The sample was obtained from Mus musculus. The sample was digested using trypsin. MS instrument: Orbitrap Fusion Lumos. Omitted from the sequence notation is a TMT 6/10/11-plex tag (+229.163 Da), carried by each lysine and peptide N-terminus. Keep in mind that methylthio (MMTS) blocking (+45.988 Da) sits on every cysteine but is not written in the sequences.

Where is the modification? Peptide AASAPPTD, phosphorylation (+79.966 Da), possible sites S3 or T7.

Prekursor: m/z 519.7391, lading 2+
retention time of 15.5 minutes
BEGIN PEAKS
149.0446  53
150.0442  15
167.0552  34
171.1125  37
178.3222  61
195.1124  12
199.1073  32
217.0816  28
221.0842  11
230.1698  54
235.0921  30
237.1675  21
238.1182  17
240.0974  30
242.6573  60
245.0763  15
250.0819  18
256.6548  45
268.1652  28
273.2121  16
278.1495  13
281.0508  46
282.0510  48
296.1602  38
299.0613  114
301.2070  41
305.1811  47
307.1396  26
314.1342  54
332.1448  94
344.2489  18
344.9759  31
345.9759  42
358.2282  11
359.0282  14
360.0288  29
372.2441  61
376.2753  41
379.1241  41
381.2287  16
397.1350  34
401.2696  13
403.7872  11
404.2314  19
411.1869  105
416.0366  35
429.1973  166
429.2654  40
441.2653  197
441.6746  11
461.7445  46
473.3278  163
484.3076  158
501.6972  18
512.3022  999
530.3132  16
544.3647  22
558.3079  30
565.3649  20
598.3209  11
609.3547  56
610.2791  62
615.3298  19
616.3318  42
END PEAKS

It sits on S3: AAS[Phospho]APPTD. S3 fits y3 at 332.1448, y4 at 429.1973 and b4 at 610.2791; the alternative, T7, fails to.

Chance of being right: 99%
Assigned peaks:
235.0921,y2
332.1448,y3
429.1973,y4
301.2070,b1
372.2441,b2
610.2791,b4
217.0816,y2-H2O
314.1342,y3-H2O
411.1869,y4-H2O
441.2653,b3-H3PO4
512.3022,b4-H3PO4
609.3547,b5-H3PO4
273.2121,a1
344.2489,a2
171.1125,internal PT-CO
195.1124,internal PP
199.1073,internal PT
278.1495,internal PPT-H2O
296.1602,internal PPT
230.1698,tag ion